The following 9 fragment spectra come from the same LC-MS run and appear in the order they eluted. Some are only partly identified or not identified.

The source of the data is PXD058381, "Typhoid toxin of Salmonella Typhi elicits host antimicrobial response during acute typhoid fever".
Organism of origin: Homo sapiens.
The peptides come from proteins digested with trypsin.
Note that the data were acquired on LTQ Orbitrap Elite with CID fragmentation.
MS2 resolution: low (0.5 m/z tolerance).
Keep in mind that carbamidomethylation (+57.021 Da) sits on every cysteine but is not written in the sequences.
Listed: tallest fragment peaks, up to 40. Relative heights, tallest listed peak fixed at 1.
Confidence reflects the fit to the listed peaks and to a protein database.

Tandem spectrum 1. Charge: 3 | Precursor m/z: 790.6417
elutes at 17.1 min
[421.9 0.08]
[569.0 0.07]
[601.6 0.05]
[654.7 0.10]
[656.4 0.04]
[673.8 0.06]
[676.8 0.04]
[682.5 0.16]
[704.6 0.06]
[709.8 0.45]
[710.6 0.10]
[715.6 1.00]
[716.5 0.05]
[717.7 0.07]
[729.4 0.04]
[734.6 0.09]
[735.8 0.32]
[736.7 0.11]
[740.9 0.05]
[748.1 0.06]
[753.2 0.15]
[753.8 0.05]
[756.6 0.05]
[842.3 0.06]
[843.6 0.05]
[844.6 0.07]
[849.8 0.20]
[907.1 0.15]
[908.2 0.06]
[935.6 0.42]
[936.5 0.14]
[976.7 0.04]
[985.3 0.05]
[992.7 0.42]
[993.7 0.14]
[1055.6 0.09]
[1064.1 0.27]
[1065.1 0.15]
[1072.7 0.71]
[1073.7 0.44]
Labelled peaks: y9++ at 569.0 | y11++ +GD at 654.7 | y12++ +C at 734.6 | y14++ +ND at 849.8 | y15++ +D at 907.1 | y16++ +G at 935.6 | y17++ +N at 992.7 | y18++ +C at 1072.7 | y18+++ at 715.6 | y19+++ +L at 753.2
Peptide matches:
  LLCNGDNDCGDQSDEAN(+0.98)CRR 0.25
  LLCNGDNDCGDQ(+0.98)SDEANCRR 0.10
  another sequence or form 0.65

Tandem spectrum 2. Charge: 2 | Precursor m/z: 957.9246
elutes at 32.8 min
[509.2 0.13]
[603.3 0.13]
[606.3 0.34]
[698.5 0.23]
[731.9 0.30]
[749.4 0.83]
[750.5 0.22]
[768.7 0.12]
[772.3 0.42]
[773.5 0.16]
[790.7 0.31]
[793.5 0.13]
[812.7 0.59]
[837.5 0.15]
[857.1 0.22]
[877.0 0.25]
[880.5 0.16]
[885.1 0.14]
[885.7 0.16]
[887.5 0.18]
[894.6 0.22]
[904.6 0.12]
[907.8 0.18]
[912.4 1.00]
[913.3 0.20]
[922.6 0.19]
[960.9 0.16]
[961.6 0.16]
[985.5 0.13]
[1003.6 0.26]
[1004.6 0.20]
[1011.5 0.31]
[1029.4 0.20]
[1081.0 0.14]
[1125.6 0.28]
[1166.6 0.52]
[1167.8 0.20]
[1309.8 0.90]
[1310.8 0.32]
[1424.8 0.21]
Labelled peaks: y6 at 749.4 | y7 +Y at 912.4 | y8 +V at 1011.5 | y11 +GKL at 1309.8 | y12 +N(+0.98) at 1424.8 | y14++ +CQ at 857.1 | y15++ +M at 922.6 | b5 at 606.3 | b8 +GKL at 904.6 | b9 +V at 1003.6 | b10 +Y at 1166.6 | b15++ at 885.1 | b8-NH3 at 887.5 | b9-H2O at 985.5 | y6 isotope at 750.5 | y7 isotope at 913.3 | b9 isotope at 1004.6 | y11 isotope at 1310.8
Peptide matches:
  AMCQN(+0.98)GKLVYPSCEEK 0.95
Modified residues: deamidation on N5; Formula: C79H127N21O28S3; Calculated mass: 1913.8322 Da; Explained intensity: 57%; From protein: Complement factor H-related protein 2 (CFHR2, P36980); Taxon: Homo sapiens; Order taken from the database: C3-Q4, G6-L8, P11-E15

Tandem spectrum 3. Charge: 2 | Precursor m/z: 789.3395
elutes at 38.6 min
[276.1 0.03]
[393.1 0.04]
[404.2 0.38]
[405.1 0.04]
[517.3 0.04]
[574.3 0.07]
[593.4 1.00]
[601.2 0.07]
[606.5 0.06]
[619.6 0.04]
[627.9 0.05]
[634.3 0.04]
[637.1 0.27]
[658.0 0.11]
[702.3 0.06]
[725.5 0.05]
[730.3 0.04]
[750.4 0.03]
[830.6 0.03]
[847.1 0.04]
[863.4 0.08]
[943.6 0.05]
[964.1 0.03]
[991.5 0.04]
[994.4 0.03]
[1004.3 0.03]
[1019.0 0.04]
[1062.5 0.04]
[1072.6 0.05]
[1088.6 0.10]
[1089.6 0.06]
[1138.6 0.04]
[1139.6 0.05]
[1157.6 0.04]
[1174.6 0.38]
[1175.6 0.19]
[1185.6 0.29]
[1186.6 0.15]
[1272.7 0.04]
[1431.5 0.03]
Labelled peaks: y3 +PCK at 404.2 | y4 +L at 517.3 | y5 +G at 574.3 | y7 +CE at 863.4 | y8 +Q at 991.5 | y9 +P at 1088.6 | y10 +P at 1185.6 | y10++ at 593.4 | y11 +S at 1272.7 | y11++ at 637.1 | b10 at 1174.6 | b10-NH3 at 1157.6 | y3 isotope at 405.1 | y9 isotope at 1089.6 | b10 isotope at 1175.6 | y10 isotope at 1186.6
Peptide matches:
  W(+31.99)SSPPQCEGLPCK 0.90
Modified residues: dioxidation on W1; Formula: C66H100N18O23S2; Calculated mass: 1576.6650 Da; Explained intensity: 74%; From protein: Complement factor H (CFH, P08603); Taxon: Homo sapiens; Order taken from the database: W1-S2, C7-E8, P11-K13

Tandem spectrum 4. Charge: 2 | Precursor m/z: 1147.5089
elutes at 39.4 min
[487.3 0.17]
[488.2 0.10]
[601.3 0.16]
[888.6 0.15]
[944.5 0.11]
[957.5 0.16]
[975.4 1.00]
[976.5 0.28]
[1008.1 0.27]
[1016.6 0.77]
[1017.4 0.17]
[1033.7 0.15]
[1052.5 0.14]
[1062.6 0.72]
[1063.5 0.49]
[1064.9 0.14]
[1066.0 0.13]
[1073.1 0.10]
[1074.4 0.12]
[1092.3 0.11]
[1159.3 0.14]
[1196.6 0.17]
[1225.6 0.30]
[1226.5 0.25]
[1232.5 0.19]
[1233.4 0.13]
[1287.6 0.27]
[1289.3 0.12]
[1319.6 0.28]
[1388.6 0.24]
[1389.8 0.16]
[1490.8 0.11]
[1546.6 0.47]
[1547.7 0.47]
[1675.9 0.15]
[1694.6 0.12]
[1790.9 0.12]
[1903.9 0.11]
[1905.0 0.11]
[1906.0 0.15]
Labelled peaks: y8 at 975.4 | y9 +S at 1062.6 | y10 +Y at 1225.6 | y11 +Y at 1388.6 | y13 +GT at 1546.6 | y16 +NNE at 1903.9 | y17++ +K at 1016.6 | b10 at 1232.5 | b11 +S at 1319.6 | y8-H2O at 957.5 | b9-NH3 at 1052.5 | y4 or b4-H2O at 487.3 | y5 or b5-H2O at 601.3 | y14 or b14-H2O at 1675.9 | y8 isotope at 976.5 | y9 isotope at 1063.5 | y10 isotope at 1226.5 | b10 isotope at 1233.4 | y11 isotope at 1389.8 | y13 isotope at 1547.7 | y16 isotope at 1905.0
Peptide matches:
  FN(+0.98)KNNEGTYYSPNYNPQSR 0.45
  FNKNN(+0.98)EGTYYSPNYNPQSR 0.35
  FNKN(+0.98)NEGTYYSPNYNPQSR 0.10
From protein: Ceruloplasmin (CP, P00450); Taxon: Homo sapiens

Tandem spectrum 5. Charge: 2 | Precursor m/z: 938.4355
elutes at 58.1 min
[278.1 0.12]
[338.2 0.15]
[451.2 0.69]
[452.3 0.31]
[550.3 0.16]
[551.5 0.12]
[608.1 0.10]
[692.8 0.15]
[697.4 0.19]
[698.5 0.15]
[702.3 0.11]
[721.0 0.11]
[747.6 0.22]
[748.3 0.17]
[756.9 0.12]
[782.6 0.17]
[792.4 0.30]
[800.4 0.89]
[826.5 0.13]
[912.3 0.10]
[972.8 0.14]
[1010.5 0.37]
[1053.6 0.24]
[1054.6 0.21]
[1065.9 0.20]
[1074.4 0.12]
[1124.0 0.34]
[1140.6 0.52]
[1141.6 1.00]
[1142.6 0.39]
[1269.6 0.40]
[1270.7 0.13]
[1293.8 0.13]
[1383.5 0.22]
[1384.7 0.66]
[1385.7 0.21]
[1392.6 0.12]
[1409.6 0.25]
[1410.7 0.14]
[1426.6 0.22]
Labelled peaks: y2 +YR at 338.2 | y3 +L at 451.2 | y4 +V at 550.3 | y5 +F at 697.4 | y6 +Q(+0.98) at 826.5 | y8 +NN at 1054.6 | y9 +S at 1141.6 | y10 +Q at 1269.6 | y11 +N at 1383.5 | y11++ at 692.8 | b2 +YN at 278.1 | y9 isotope at 1142.6 | y10 isotope at 1270.7
Peptide matches:
  YNSQNQSNNQ(+0.98)FVLYR 0.55
  YNSQNQSNN(+0.98)QFVLYR 0.10
  YNSQNQSN(+0.98)NQFVLYR 0.10
  YNSQNQ(+0.98)SNNQFVLYR 0.05
  another sequence or form 0.20
From protein: Kininogen-1 (KNG1, P01042); Taxon: Homo sapiens

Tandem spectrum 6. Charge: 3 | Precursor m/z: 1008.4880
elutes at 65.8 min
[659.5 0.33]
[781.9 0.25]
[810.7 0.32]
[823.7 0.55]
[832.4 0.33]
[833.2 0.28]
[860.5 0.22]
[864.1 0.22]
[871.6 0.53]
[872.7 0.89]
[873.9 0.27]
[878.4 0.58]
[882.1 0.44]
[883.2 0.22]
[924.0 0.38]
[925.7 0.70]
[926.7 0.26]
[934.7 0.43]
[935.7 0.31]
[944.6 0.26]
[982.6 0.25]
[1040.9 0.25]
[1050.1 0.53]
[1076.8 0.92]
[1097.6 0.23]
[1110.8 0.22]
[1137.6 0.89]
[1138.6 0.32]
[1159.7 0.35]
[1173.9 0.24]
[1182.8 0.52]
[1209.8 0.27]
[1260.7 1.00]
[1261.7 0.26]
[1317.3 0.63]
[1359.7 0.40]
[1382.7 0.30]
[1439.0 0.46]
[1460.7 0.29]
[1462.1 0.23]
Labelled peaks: y6 at 659.5 | y8 +PD at 871.6 | y10 +CQ at 1159.7 | y11 +T at 1260.7 | y12 +V at 1359.7 | y13 +T at 1460.7 | b8 at 925.7 | b10 +PD at 1137.6 | b13++ +QCH at 781.9 | b14++ +T at 832.4 | b15++ +V at 882.1 | b18++ +TCQ at 1076.8 | b20++ +PD at 1182.8 | b25++ at 1439.0 | y9-NH3 at 982.6 | b8 isotope at 926.7 | b10 isotope at 1138.6 | y11 isotope at 1261.7
Peptide matches:
  RPGDVWTLPDQCHTVTCQPDGQTLLK isolated at M+1 0.80
  RPGDVWTLPDQ(+0.98)CHTVTCQPDGQTLLK 0.05
From protein: von Willebrand factor (VWF, P04275); Taxon: Homo sapiens

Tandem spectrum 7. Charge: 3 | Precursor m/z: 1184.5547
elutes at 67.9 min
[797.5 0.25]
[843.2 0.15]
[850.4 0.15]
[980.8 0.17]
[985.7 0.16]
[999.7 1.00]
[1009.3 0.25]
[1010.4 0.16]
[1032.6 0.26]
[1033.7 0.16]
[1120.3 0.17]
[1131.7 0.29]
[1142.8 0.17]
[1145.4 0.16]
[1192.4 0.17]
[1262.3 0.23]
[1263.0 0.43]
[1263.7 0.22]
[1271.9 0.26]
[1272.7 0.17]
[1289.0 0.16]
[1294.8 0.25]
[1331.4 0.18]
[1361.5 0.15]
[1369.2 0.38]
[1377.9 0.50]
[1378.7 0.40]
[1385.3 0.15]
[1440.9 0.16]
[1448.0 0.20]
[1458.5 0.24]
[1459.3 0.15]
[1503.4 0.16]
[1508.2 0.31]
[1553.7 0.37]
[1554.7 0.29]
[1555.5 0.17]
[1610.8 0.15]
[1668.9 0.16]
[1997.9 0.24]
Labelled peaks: y10 at 1032.6 | y11 +V at 1131.7 | y16++ at 843.2 | y19 +PTD at 1997.9 | y19++ at 999.7 | y24++ at 1271.9 | y26++ +PD at 1377.9 | y28++ +TC at 1508.2 | b6 at 797.5 | b13 at 1553.7 | b29++ at 1610.8 | y10 isotope at 1033.7 | b13 isotope at 1554.7
Peptide matches:
  KIYMTCPDCPSSIPTDSSNHQVLEAATESLAK isolated at M+1 0.85
  another sequence or form 0.15
Modified residues: only the fixed ones; Formula: C149H240N40O54S3; Calculated mass: 3549.6426 Da; Explained intensity: 44%; From protein: Fetuin-B (FETUB, Q9UGM5); Taxon: Homo sapiens; Order taken from the database: K1-M4, T5-C6, P7-D8, C9-I13, P14-D16, S17-Q21, L23-S29, L30-K32

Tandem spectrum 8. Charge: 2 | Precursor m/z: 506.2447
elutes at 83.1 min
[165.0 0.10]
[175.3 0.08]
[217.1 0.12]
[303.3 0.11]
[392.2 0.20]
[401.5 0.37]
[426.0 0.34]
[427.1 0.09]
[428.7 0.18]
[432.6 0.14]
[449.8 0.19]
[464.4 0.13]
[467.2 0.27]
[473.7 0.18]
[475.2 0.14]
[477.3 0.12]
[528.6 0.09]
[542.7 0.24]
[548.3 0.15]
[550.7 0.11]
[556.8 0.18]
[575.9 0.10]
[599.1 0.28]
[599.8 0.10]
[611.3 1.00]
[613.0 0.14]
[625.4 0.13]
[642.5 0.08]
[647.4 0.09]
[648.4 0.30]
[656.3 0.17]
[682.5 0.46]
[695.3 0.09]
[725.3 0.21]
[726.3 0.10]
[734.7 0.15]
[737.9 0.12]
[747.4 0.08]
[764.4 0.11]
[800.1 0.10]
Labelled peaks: y4 at 464.4 | y5 +F at 611.3 | y6 +A at 682.5 | b2 +(+27.99)-MG at 217.1 | b4 +LA at 401.5 | b5 +F at 548.3 | b7 +ES at 764.4
Peptide matches:
  (+27.99)-MGLAFESTK 0.90
Modified residues: formylation on the N-terminus; Formula: C44H70N10O15S; Calculated mass: 1010.4743 Da; Explained intensity: 32%; From protein: Apolipoprotein B-100 (APOB, P04114); Taxon: Homo sapiens; Order taken from the database: M1-G2, E6-S7, T8-K9

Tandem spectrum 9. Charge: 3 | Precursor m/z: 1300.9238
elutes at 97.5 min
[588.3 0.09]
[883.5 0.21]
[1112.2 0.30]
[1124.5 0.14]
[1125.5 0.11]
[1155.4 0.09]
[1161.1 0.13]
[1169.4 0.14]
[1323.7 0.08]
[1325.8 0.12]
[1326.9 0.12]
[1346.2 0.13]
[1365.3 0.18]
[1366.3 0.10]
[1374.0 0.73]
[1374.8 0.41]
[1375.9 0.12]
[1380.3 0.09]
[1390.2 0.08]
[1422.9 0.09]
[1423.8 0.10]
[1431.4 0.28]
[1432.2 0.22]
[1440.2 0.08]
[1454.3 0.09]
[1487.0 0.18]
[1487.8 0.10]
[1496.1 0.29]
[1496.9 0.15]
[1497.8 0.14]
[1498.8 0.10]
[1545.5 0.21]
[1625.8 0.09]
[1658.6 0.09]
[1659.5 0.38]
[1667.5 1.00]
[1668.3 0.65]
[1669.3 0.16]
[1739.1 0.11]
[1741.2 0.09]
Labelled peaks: y7 at 883.5 | y9 +QI at 1124.5 | y14 at 1625.8 | y15 +L at 1739.1 | y25++ at 1374.0 | y26++ +N(+0.98) at 1431.4 | y27++ +E at 1496.1 | y28++ +V at 1545.5 | y30++ +PF at 1667.5 | y30+++ at 1112.2 | y31++ +F at 1741.2 | y31+++ at 1161.1 | y27-H2O++ at 1487.0 | y30-H2O++ at 1658.6 | b25-H2O++ at 1380.3 | y9 isotope at 1125.5
Peptide matches:
  LCFFPFVEN(+0.98)GHSESSGQTHLEGDTVQIICNTGYR 0.60
  LCFFPFVENGHSESSGQ(+0.98)THLEGDTVQIICNTGYR 0.15
  another sequence or form 0.25